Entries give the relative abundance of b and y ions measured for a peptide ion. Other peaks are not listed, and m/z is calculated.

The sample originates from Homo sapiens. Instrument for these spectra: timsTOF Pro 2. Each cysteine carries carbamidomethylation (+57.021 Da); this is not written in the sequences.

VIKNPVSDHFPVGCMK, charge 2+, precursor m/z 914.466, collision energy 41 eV
"455.298","10000" [b4];
"341.255","7656" [b3];
"990.537","6641" [b9];
"651.419","6016" [b6];
"1373.634","5547" [y12];
"838.395","5234" [y7];
"1333.726","5000" [b12];
"691.327","4453" [y6];
"594.274","3984" [y5];
"975.454","3047" [y8];
"1137.605","1953" [b10]

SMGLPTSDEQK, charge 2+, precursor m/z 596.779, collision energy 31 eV
"804.373","10000" [y7];
"276.101","2546" [b3];
"974.479","1805" [y9];
"707.321","1453" [y6];
"587.286","1158" [b6];
"389.185","795" [b4];
"606.273","706" [y5];
"275.171","679" [y2];
"917.457","579" [y8];
"789.345","484" [b8];
"404.214","474" [y3];
"519.241","474" [y4];
"219.080","442" [b2];
"918.387","353" [b9];
"1105.519","305" [y10]

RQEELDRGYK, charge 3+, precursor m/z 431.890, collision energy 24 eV
"574.278","10000" [b9(2+)];
"656.336","6802" [b5];
"569.280","6548" [y9(2+)];
"262.153","6084" [y4(2+)];
"543.252","5981" [b4];
"464.236","5723" [b7(2+)];
"492.746","5464" [b8(2+)];
"414.210","4949" [b3];
"880.452","4741" [y7];
"367.198","4536" [y3];
"638.326","4331" [y5];
"751.410","2474" [y6];
"771.363","2062" [b6];
"523.299","1753" [y4]

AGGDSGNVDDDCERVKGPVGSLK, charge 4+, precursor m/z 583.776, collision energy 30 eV
"887.444","10000" [y16(2+)];
"780.396","7412" [y14(2+)];
"837.909","5728" [y15(2+)];
"520.832","5215" [y10(2+)];
"722.882","5215" [y13(2+)];
"559.211","4863" [b7];
"301.114","4666" [b4];
"972.976","4470" [y18(2+)];
"657.393","4080" [y7];
"329.200","3960" [y7(2+)];
"884.556","3687" [y9];
"1016.492","3608" [y19(2+)];
"600.372","3530" [y6];
"944.465","3254" [y17(2+)];
"665.369","3176" [y12(2+)];
"347.229","2783" [y3];
"785.488","2588" [y8];
"404.250","392" [y4]